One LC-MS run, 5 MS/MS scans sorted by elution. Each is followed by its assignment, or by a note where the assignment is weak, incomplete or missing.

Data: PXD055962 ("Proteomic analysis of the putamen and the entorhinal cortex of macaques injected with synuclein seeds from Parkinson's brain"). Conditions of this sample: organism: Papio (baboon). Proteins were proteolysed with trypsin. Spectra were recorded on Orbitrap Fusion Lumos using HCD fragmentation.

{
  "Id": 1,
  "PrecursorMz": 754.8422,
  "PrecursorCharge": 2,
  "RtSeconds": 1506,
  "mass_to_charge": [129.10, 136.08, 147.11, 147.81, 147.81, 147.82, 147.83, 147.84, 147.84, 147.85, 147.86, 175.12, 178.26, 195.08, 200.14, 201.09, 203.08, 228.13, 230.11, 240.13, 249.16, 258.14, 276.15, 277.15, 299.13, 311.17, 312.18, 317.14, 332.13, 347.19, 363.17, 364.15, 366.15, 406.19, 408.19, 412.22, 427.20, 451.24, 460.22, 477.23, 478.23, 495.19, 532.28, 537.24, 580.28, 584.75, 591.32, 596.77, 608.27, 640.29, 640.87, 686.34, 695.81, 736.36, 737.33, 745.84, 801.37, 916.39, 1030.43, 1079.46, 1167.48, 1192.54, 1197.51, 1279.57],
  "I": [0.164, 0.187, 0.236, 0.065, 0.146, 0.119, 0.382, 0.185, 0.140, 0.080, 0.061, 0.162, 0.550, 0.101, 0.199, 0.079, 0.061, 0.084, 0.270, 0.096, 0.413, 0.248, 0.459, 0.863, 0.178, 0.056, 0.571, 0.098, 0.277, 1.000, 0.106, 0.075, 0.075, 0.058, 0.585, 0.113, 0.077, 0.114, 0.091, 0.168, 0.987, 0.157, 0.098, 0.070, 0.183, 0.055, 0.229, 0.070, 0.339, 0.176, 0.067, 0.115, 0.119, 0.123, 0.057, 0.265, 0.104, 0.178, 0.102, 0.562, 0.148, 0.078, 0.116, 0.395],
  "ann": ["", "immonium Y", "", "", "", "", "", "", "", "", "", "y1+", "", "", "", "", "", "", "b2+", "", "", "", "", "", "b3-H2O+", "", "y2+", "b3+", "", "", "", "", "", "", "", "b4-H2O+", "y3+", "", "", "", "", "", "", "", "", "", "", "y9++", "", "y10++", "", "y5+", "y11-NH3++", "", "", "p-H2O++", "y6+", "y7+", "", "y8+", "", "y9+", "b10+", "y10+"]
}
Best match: TQSIYDDMKN[Deamidated]HR
Chance of being right: 0.99
Calculated monoisotopic mass: 1507.6725 Da
Observed mass: 1507.670 Da

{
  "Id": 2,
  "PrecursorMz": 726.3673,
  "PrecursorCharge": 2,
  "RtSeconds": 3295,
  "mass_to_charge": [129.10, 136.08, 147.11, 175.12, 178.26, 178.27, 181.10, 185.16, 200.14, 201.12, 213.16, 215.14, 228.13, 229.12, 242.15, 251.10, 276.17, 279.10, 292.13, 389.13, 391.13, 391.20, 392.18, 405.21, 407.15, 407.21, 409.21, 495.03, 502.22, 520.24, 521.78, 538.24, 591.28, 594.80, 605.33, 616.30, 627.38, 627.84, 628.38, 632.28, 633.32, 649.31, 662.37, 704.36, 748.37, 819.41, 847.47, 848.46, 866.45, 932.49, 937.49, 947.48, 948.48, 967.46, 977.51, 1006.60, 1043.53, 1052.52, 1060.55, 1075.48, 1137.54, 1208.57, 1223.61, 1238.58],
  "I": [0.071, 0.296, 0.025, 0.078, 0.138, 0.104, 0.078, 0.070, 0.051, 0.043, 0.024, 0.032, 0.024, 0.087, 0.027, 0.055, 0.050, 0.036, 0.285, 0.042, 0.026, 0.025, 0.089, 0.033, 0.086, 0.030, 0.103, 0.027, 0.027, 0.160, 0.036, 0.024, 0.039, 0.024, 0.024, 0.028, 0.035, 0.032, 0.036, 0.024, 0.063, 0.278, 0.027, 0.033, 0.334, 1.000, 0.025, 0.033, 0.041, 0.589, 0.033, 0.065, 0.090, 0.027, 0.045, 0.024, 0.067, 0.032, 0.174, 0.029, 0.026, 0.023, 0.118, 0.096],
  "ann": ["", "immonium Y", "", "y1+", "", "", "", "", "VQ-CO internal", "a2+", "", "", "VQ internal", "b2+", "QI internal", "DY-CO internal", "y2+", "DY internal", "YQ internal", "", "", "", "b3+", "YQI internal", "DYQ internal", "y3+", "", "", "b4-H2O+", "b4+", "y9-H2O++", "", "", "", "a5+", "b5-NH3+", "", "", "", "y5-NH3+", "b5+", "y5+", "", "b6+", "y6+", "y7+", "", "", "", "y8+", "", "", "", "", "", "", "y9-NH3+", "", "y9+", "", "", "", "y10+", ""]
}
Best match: LDYQIAVQNMTR
Chance of being right: 0.75
Observed mass: 1450.720 Da

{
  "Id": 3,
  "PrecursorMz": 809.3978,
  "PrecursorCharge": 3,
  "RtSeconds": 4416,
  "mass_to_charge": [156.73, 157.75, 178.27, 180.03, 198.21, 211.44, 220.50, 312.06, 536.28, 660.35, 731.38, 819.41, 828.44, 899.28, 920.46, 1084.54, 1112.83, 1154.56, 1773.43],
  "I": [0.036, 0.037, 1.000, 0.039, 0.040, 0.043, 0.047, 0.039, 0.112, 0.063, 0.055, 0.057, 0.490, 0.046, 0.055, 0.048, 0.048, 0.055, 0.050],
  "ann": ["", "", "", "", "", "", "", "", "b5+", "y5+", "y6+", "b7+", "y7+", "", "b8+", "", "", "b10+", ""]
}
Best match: HLGDIPWTYAEDTVPALTPC[Carbamidomethyl]R[Methyl]
Chance of being right: 0.35
Observed mass: 2425.172 Da

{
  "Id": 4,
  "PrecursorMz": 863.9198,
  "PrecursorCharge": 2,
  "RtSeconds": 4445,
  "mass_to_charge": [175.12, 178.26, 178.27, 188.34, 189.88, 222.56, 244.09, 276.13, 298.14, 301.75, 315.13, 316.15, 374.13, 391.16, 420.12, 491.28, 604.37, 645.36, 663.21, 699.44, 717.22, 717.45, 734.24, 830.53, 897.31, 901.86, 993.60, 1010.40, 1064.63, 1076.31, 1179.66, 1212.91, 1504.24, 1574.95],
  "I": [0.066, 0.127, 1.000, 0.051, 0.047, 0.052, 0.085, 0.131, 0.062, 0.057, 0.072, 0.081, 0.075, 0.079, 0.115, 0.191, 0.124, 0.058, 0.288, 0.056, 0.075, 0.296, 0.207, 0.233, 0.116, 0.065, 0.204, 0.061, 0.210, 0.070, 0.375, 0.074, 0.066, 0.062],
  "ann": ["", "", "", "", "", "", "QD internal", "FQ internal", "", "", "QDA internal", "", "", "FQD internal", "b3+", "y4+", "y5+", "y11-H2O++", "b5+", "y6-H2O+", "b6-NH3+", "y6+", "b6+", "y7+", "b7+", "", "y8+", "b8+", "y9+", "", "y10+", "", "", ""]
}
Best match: C[Pyro-carbamidomethyl]EFQDAYILLSEKK
Chance of being right: 0.70
Observed mass: 1725.825 Da

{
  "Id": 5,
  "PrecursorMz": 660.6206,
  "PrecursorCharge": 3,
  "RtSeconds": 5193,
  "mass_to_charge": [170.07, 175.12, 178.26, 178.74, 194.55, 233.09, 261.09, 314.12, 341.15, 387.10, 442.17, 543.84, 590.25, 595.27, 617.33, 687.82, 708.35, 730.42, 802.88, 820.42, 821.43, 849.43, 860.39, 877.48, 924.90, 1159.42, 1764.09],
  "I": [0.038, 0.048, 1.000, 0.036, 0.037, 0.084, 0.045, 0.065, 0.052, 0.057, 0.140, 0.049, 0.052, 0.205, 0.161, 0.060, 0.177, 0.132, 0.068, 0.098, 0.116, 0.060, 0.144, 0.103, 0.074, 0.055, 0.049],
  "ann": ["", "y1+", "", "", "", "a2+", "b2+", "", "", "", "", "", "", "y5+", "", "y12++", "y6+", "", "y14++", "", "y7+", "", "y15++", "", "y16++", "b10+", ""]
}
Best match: MEDTEPFSAELLSAMMR and a sodium ion in place of a proton (+21.982 Da), position not fixed by the fragments
Chance of being right: 0.90
Observed mass: 1978.840 Da